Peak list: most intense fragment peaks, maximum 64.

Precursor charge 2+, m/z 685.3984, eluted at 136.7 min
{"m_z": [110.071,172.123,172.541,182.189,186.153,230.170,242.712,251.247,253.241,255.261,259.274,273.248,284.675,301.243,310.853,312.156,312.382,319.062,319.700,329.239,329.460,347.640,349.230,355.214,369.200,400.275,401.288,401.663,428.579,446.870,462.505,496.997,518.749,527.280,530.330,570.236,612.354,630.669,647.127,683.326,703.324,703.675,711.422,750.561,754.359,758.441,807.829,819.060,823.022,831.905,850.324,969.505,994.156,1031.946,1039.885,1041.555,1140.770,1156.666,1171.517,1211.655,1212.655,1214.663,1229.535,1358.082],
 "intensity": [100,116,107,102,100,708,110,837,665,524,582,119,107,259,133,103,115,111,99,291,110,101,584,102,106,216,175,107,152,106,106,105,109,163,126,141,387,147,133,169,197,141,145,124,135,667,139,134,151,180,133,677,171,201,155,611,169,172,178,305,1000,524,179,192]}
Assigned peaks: y3 +IIR = 401.288; y4 +E = 530.330; y6 +VE = 758.441; y9 +APD = 1041.555; b1 +[TMT6plex]-V = 329.239; b2 +A = 400.275; b4 +PD = 612.354; b5 +V = 711.422; b7 +EE = 969.505; a1 = 301.243; PDV internal = 312.156; PDVEE internal = 570.236; PDVEEI internal = 683.326; cleaved tag = 230.170
Putative peptide: [TMT6plex]-VAPDVEEIIR (0.99)
PTMs: a TMT 6/10/11-plex tag on the N-terminus
Molecular formula: C58[13C]4H105N14[15N]O19
Monoisotopic mass: 1368.7816 Da
Mass error: +0.5 ppm
Intensity explained: 31%
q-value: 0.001
Source protein: ALMS motif domain-containing protein (MGAL_10B066183, A0A8B6FYH3)
Organism: Mytilus galloprovincialis

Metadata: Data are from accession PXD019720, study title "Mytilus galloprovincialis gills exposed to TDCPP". The biological source of the sample is Mytilus galloprovincialis. Sample conditions: run type: fraction series; material: gills; mixed conditions: control, solvent control (acetone) and TDCPP 10 µg/L at 7 and 28 days; extract: high pH reversed-phase peptide fraction; fraction: fraction 2. Proteolytic enzyme: trypsin. Acquisition was done on LTQ Orbitrap Elite.